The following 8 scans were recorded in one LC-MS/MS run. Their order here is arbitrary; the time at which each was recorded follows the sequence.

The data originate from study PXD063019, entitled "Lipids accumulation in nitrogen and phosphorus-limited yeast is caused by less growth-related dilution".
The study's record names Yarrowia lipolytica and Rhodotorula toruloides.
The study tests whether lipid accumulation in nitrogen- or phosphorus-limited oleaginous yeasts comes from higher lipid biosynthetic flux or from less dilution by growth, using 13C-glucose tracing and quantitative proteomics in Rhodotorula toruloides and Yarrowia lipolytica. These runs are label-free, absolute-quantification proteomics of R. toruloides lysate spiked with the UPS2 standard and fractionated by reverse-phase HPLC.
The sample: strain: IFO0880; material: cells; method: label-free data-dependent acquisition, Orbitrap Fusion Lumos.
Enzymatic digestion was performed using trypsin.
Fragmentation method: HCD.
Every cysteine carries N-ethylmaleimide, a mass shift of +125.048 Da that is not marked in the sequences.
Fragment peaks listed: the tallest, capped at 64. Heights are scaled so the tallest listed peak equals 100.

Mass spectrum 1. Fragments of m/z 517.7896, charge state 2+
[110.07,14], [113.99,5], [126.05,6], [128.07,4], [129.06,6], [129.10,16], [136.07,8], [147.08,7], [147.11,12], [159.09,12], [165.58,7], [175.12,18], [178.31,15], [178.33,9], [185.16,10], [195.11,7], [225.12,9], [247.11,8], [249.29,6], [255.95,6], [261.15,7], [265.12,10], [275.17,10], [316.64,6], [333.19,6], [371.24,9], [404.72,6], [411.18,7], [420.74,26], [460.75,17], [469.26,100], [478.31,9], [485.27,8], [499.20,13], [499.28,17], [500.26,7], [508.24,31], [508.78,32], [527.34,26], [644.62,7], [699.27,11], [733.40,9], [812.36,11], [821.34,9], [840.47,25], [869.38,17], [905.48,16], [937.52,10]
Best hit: PPPTDRPVR
ID confidence: very likely
Assignments:
  175.12 y1
  371.24 y3
  527.34 y4
  840.47 y7
  420.74 y7^2
  937.52 y8
  469.26 y8^2
  195.11 b2
  508.24 b5
  460.75 y8-17^2
  508.78 p-18^2
  411.18 int(PPTD)
Elution time: 24.8 minutes

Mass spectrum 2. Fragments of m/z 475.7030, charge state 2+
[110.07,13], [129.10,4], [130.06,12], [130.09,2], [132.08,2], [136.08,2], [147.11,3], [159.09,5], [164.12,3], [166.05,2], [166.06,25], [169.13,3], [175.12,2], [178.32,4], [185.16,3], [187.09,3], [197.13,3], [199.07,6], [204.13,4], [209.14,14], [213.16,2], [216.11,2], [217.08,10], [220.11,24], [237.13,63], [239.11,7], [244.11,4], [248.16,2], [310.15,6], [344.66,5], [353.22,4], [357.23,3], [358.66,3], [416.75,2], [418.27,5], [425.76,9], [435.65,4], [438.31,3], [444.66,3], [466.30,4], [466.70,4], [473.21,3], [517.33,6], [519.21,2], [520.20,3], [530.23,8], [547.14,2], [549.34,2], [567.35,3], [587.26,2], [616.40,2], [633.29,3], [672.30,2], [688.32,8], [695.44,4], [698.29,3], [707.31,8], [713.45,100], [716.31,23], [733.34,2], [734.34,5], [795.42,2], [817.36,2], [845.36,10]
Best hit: THAYGWES
ID confidence: very likely
Assignments:
  239.11 b2
  310.15 b3
  473.21 b4
  530.23 b5
  716.31 b6
  358.66 b6^2
  845.36 b7
  217.08 y2-18
  688.32 a6
  817.36 a7
  466.70 p-18^2
  110.07 immonium H
  136.08 immonium Y
  159.09 immonium W
Elution time: 30.3 minutes

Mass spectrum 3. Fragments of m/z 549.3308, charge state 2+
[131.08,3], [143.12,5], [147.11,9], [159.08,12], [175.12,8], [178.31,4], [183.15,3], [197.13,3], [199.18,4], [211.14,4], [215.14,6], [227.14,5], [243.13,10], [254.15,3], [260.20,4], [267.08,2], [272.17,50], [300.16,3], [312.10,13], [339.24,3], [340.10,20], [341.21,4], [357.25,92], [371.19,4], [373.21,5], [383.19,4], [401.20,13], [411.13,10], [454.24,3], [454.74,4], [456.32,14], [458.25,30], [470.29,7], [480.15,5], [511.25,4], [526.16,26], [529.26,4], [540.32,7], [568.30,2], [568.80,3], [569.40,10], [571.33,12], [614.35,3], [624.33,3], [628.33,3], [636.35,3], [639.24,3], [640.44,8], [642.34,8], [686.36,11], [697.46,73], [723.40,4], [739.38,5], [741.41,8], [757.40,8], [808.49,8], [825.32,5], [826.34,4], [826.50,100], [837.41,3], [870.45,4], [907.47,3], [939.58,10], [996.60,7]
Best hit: TGIEGALVPLK
ID confidence: near certain
Assignments:
  147.11 y1
  260.20 y2
  357.25 y3
  456.32 y4
  569.40 y5
  640.44 y6
  697.46 y7
  826.50 y8
  939.58 y9
  470.29 y9^2
  996.60 y10
  159.08 b2
  401.20 b4
  529.26 b6
  642.34 b7
  741.41 b8
  339.24 y3-18
  808.49 y8-18
  254.15 b3-18
  383.19 b4-18
  511.25 b6-18
  624.33 b7-18
  723.40 b8-18
  131.08 a2
  373.21 a4
  614.35 a7
  540.32 p-18^2
  183.15 int(PL-28)
  197.13 int(VP)
  211.14 int(PL)
  215.14 int(IE-28)
  243.13 int(IE)
  300.16 int(GIE)
  341.21 int(GALV)
  371.19 int(IEGA)
Elution time: 63.3 minutes

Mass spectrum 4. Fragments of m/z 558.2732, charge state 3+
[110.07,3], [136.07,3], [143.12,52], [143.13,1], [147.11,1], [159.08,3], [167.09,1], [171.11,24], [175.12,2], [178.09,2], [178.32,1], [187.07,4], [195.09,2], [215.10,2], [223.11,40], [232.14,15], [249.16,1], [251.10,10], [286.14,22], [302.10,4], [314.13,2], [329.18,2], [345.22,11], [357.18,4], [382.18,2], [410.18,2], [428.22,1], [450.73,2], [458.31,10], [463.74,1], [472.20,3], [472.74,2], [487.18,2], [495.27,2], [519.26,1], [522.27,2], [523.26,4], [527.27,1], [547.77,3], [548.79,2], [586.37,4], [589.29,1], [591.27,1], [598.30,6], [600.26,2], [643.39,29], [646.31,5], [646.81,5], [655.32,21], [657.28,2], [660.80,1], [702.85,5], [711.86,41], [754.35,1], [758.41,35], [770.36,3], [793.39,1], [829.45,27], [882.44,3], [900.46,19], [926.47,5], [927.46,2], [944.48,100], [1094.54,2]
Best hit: SYINTGHPDFISGHK
ID confidence: near certain
Assignments:
  147.11 y1
  428.22 y4
  900.46 y8
  450.73 y8^2
  519.26 y9^2
  1094.54 y10
  547.77 y10^2
  598.30 y11^2
  655.32 y12^2
  711.86 y13^2
  793.39 y14^2
  251.10 b2
  882.44 y8-18
  589.29 y11-18^2
  646.31 y12-18^2
  646.81 y12-17^2
  702.85 y13-18^2
  223.11 a2
  329.18 int(INT)
  410.18 int(NTGH)
  110.07 immonium H
  136.07 immonium Y
Elution time: 39.6 minutes

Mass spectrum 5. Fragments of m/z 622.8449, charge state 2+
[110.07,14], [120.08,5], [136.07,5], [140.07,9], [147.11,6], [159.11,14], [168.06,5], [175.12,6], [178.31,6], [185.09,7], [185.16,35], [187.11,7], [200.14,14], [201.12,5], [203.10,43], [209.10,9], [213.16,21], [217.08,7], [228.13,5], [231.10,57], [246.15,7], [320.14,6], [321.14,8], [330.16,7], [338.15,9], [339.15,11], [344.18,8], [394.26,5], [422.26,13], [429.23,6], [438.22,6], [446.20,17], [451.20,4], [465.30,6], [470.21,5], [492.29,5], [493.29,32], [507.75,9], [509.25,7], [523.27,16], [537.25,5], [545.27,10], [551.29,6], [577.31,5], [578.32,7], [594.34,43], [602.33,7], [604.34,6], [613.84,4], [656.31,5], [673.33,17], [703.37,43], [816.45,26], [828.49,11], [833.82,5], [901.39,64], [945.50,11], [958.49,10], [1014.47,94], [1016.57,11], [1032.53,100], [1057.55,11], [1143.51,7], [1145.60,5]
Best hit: VLSEITNLEAR
ID confidence: near certain
Assignments:
  175.12 y1
  246.15 y2
  602.33 y5
  703.37 y6
  816.45 y7
  945.50 y8
  1032.53 y9
  1145.60 y10
  213.16 b2
  429.23 b4
  185.16 a2
  613.84 p-18^2
  330.16 int(LSE)
  344.18 int(EIT)
Elution time: 54.6 minutes

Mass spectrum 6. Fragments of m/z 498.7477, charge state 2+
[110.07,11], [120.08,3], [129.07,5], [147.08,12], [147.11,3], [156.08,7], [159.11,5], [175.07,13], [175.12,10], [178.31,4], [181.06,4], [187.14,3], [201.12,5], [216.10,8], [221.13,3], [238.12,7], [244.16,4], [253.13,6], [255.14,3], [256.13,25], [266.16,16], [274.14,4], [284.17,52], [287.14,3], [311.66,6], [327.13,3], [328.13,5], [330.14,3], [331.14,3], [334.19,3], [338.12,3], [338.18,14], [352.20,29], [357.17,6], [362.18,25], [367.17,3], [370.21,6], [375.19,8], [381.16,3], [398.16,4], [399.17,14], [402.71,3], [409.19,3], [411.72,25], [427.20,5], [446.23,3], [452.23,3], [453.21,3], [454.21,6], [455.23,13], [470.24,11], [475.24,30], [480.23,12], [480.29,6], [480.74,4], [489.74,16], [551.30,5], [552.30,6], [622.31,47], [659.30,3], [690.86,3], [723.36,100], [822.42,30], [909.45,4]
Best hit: SSVTFHYR
ID confidence: near certain
Assignments:
  175.12 y1
  338.18 y2
  475.24 y3
  622.31 y4
  311.66 y4^2
  723.36 y5
  362.18 y5^2
  822.42 y6
  411.72 y6^2
  909.45 y7
  455.23 y7^2
  175.07 b2
  274.14 b3
  375.19 b4
  402.71 y6-18^2
  446.23 y7-18^2
  256.13 b3-18
  357.17 b4-18
  147.08 a2
  489.74 p-18^2
  201.12 int(VT)
  110.07 immonium H
  120.08 immonium F
Elution time: 32.8 minutes

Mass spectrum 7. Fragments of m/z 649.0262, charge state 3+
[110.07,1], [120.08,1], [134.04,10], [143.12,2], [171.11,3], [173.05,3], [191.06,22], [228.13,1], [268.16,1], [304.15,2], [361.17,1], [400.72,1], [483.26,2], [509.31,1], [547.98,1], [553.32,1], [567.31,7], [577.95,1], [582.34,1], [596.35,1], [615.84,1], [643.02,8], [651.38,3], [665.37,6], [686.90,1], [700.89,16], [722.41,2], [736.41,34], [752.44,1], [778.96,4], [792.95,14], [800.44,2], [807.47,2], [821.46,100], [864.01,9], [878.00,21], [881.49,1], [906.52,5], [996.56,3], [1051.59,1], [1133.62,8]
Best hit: SRPQIFAPVHPVAALGLGD
ID confidence: near certain
Assignments:
  134.04 y1
  191.06 y2
  304.15 y3
  361.17 y4
  582.34 b5
  800.44 b7
  400.72 b7^2
  996.56 b9
  1133.62 b10
  567.31 b10^2
  615.84 b11^2
  665.37 b12^2
  700.89 b13^2
  736.41 b14^2
  792.95 b15^2
  821.46 b16^2
  878.00 b17^2
  906.52 b18^2
  173.05 y2-18
  643.02 p-18^3
  143.12 int(VA-28)
  171.11 int(VA)
  228.13 int(GLG)
  268.16 int(APV)
  509.31 int(PVAALG)
  110.07 immonium H
  120.08 immonium F
Elution time: 74.2 minutes

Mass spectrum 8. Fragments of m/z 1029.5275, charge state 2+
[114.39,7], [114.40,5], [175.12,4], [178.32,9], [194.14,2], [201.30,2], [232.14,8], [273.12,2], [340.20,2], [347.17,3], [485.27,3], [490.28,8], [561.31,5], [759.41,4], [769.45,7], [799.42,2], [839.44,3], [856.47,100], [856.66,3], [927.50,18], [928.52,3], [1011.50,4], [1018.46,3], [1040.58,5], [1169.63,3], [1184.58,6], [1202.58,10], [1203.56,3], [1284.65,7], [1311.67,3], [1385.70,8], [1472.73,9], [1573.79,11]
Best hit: VGASGLTSTDELAPPTAPFAR
ID confidence: near certain
Assignments:
  175.12 y1
  490.28 y4
  561.31 y5
  759.41 y7
  856.47 y8
  927.50 y9
  1040.58 y10
  1169.63 y11
  1284.65 y12
  1385.70 y13
  1472.73 y14
  1573.79 y15
  485.27 b6
  1018.46 b11
  1202.58 b13
  839.44 y8-17
  1184.58 b13-18
  273.12 int(GASG)
Elution time: 69.0 minutes